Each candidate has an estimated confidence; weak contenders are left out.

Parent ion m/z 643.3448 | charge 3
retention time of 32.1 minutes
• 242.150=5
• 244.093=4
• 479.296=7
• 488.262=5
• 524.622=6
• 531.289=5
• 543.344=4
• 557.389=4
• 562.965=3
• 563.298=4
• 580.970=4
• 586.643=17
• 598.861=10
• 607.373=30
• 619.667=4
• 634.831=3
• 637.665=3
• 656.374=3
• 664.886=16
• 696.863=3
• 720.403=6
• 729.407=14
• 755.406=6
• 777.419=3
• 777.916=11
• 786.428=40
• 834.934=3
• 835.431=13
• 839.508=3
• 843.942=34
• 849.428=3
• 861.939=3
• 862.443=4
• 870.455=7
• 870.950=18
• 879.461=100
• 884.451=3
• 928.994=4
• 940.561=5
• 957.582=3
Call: AVADNEDQKTGIEIIRR
Match confidence: high
PTMs: none
Calculated monoisotopic mass: 1927.0123 Da
Explained intensity: 89%
Backbone bonds with an ion: 10 of 16
Species: Chlorobaculum tepidum
Order not fixed by the main ion series: T10-E13, I14-R17
Peaks accounted for:
y4 557.389
y8 957.582
y8²⁺ 479.296
y9²⁺ 543.344
y10²⁺ 607.373
y11²⁺ 664.886
y12²⁺ 729.407
y13²⁺ 786.428
y14²⁺ 843.942
y14³⁺ 562.965
y15²⁺ 879.461
y15³⁺ 586.643
y16²⁺ 928.994
y16³⁺ 619.667
b3 242.150
y7-NH3 839.508
y8-NH3 940.561
y10-NH3²⁺ 598.861
y11-NH3²⁺ 656.374
y12-H2O²⁺ 720.403
y13-H2O²⁺ 777.419
y13-NH3²⁺ 777.916
y14-H2O²⁺ 834.934
y14-NH3²⁺ 835.431
y15-H2O²⁺ 870.455
y15-NH3²⁺ 870.950
p-NH3³⁺ 637.665
internal NE 244.093
y14³⁺+i 563.298

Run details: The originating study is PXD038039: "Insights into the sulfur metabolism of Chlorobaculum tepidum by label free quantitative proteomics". The sample material stems from Chlorobaculum tepidum TLS. Recorded for this sample: material: extracellular sulfur globules; time: 40 hours post incubation. Protein cleavage by trypsin. Fragmentation: HCD.